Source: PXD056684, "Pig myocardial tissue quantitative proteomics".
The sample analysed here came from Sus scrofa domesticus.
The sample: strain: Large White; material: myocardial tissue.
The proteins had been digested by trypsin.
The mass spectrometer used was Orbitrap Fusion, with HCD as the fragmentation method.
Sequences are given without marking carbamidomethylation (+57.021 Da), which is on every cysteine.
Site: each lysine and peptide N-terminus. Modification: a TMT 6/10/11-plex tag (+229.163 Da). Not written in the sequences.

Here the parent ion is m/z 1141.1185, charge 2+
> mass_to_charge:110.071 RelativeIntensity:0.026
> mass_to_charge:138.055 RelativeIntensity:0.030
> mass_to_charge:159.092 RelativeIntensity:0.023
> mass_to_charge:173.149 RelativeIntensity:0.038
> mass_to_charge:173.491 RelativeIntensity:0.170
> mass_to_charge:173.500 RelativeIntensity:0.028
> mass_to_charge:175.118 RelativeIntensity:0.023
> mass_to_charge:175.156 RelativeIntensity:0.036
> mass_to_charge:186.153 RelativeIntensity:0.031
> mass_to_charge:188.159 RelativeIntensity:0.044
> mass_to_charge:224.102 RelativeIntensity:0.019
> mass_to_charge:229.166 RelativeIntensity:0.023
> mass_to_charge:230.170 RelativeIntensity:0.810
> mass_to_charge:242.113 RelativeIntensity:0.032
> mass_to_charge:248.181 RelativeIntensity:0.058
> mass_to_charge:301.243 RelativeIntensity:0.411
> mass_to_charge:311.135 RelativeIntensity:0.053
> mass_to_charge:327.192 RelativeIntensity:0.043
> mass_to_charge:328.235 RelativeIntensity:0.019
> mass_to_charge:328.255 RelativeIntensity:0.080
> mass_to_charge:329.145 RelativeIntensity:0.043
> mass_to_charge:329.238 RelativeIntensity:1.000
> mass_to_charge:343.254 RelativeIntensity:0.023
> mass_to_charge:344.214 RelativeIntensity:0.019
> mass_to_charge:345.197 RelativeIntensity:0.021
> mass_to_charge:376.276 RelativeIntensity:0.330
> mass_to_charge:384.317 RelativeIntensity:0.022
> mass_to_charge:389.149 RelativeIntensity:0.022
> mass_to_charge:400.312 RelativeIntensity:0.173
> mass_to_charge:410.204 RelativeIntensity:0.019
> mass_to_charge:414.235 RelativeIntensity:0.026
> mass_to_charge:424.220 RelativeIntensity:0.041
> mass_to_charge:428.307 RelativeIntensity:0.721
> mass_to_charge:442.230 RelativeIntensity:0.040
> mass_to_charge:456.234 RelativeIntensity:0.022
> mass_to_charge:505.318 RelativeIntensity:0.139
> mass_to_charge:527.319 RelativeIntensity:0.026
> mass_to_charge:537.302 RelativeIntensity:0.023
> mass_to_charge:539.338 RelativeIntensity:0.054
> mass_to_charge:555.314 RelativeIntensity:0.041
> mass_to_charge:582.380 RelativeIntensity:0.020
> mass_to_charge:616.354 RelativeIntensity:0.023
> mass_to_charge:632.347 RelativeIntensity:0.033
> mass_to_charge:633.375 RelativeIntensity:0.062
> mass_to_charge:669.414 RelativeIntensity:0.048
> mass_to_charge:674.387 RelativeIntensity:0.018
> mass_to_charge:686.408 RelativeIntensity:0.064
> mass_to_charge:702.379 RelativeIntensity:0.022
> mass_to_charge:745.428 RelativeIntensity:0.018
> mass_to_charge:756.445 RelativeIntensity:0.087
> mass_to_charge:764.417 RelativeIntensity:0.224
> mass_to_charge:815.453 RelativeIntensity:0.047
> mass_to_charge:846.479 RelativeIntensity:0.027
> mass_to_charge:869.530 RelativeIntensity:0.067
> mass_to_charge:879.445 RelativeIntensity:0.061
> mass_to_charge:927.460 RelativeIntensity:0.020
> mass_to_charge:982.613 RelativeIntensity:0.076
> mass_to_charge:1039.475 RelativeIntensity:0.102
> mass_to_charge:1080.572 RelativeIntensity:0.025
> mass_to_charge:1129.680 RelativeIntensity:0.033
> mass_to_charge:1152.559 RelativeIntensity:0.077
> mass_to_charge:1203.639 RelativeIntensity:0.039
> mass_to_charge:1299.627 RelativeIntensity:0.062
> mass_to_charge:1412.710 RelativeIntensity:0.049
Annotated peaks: 376.276 y1; 505.318 y2; 633.375 y3; 764.417 y4; 879.445 y5; 1039.475 y6; 1152.559 y7; 1299.627 y8; 1412.710 y9; 329.238 b1; 428.307 b2; 582.380 b4; 669.414 b5; 756.445 b6; 869.530 b7; 982.613 b8; 1129.680 b9; 616.354 y3-NH3; 301.243 a1; 400.312 a2; 224.102 int. PGS-H2O; 242.113 int. PGS; 329.145 int. PGSS; 389.149 int. LCD; 442.230 int. PGSSI; 555.314 int. PGSSIL; 230.170 whole tag
Candidate: VVPGSSILFLCDMQEK - firm, 99%
Molecular formula: C96[13C]8H171N21[15N]2O29S2
Monoisotopic mass: 2280.2264 Da
Explained intensity: 78%
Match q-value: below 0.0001
Protein match: Isochorismatase domain containing 2 (ISOC2, A0A5G2QW66)
Protein positions: 11-26
Neutral mass: 2280.222 Da